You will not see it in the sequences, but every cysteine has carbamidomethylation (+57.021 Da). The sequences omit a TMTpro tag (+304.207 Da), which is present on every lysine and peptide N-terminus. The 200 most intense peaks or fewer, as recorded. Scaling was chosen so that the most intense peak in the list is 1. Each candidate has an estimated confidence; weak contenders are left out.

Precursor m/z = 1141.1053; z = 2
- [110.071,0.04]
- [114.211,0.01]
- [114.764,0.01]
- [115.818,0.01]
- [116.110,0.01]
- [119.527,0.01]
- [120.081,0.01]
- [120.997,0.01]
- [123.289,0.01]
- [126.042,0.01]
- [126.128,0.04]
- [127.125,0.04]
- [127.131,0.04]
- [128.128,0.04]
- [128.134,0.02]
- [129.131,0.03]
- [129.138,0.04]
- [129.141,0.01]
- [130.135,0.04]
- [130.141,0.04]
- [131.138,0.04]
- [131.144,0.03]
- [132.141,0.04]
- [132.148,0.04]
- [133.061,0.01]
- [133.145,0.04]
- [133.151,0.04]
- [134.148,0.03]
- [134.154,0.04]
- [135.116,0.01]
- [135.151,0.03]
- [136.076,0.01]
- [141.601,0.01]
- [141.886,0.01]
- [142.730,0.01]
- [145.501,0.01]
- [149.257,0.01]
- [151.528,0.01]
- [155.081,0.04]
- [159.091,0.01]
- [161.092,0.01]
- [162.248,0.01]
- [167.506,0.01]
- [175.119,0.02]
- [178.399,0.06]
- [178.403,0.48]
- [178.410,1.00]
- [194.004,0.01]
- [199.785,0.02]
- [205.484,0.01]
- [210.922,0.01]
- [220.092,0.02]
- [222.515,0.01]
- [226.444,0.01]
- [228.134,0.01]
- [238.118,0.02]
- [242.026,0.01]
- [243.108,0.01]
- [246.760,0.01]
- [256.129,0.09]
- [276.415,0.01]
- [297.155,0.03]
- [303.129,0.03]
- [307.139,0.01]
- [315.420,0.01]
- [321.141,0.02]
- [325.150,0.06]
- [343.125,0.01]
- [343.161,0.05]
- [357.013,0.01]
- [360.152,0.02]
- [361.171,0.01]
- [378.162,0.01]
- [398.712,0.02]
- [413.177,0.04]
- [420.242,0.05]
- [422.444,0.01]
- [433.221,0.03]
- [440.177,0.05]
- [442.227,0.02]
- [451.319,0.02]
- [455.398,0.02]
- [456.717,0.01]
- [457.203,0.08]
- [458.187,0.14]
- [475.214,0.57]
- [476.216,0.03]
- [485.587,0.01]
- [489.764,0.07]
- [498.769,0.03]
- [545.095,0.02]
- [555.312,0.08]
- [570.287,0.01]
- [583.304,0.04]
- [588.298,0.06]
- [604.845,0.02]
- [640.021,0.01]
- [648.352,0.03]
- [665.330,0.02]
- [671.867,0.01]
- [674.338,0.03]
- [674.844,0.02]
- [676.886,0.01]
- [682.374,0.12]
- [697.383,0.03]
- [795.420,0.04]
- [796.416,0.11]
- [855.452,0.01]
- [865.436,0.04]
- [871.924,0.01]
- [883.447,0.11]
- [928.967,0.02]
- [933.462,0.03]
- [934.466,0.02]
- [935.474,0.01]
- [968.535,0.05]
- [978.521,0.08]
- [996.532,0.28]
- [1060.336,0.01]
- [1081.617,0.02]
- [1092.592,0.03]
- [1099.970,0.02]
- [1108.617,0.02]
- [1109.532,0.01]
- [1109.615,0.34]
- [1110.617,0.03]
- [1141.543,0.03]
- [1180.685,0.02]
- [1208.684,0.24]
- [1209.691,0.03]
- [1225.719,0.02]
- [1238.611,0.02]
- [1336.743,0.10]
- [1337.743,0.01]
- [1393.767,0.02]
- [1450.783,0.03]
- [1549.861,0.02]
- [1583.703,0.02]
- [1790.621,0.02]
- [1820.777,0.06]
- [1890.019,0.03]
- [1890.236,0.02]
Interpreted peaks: tag reporter = 126.13, tag reporter = 127.13, tag reporter = 127.13, tag reporter = 128.13, tag reporter = 128.13, tag reporter = 129.13, tag reporter = 129.14, tag reporter = 129.14, tag reporter = 130.14, tag reporter = 130.14, tag reporter = 131.14, tag reporter = 131.14, tag reporter = 132.14, tag reporter = 132.15, tag reporter = 133.15, tag reporter = 133.15, tag reporter = 134.15, tag reporter = 134.15, tag reporter = 135.15, immonium Y = 136.08, PG internal = 155.08, y2 = 220.09, VQ internal = 228.13, PGT-H2O internal = 238.12, QGG internal = 243.11, PGT internal = 256.13, y3-H2O = 303.13, y3 = 321.14, PGTS internal = 343.16, y4-H2O = 360.15, y4 = 378.16, b1 = 420.24, y5-H2O = 457.20, y5-NH3 = 458.19, y5 = 475.21, y5 M+1 = 476.22, a2 = 555.31, y6-H2O = 570.29, b2 = 583.30, y6 = 588.30, b3 = 682.37, b4 = 796.42, a5 = 855.45, b5-H2O = 865.44, b5 = 883.45, a6 = 968.54, b6-H2O = 978.52, b6 = 996.53, a7 = 1081.62, b7-NH3 = 1092.59, b7 = 1109.62, b7 M+1 = 1110.62, a8 = 1180.69, b8 = 1208.68, b8 M+1 = 1209.69, b9 = 1336.74, b9 M+1 = 1337.74, b10 = 1393.77, b11 = 1450.78, b12 = 1549.86
Sequence: DYVNSLLVQGGVGSLPGTSN
Est. probability: 99%
Modifications: only the fixed ones
Theoretical neutral mass: 2280.1922 Da
Precursor error: +1.7 ppm
Explained intensity: 56%
Bonds covered: 17 of 19
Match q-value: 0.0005
Organism: Homo sapiens
Specificity: one end was not made by the enzyme

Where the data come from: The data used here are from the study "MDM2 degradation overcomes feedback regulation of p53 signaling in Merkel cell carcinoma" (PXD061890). This sample is of Homo sapiens origin. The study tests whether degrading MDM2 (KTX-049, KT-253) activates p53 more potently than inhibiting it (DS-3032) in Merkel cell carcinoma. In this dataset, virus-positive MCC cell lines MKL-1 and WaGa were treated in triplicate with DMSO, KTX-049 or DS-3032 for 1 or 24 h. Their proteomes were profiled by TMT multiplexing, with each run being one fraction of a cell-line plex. Enzymatic digestion was performed using trypsin. Run on Orbitrap Fusion Lumos, fragmented with HCD.